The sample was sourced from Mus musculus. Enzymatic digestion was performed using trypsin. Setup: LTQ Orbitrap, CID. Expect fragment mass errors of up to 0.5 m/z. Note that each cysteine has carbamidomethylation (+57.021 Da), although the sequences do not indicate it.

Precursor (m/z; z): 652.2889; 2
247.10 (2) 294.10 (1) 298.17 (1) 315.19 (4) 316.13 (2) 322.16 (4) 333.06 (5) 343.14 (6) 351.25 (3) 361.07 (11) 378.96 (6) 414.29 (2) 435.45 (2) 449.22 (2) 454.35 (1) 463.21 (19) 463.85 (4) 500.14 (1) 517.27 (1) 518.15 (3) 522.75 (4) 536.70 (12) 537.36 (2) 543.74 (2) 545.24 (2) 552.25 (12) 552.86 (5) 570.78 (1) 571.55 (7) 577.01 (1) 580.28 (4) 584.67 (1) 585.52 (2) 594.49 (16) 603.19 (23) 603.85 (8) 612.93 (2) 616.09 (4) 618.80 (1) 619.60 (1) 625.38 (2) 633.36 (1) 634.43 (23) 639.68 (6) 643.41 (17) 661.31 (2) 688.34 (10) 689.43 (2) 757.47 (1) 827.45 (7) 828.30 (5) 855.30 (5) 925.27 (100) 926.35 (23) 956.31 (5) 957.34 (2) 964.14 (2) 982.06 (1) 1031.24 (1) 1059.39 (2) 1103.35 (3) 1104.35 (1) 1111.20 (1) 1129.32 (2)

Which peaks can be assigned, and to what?
| m/z | ion |
|---|---|
| 322.16 | y2 +FR |
| 661.31 | y5 +PEL |
| 925.27 | y7 +PS(ph) |
| 463.21 | y7++ |
| 536.70 | y8++ +F |
| 580.28 | y9++ +S |
| 378.96 | b4 |
| 1129.32 | b10 |
| 827.45 | y7-H3PO4 |
| 414.29 | y7-H3PO4++ |
| 361.07 | b4-H2O |
| 545.24 | b6-H3PO4 |
| 351.25 | a4 |
| 603.19 | precursor-H3PO4++ |
| 643.41 | precursor-H2O++ |
| 926.35 | y7 iso1 |

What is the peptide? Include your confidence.
GSSFPS(ph)PELFR (prob. 99%)

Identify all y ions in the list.
y2, y5, y7, y8 and y9.

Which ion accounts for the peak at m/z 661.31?
m/z 661.31 is labelled y5, which refers to the last 5 residues (PELFR), charge 1+.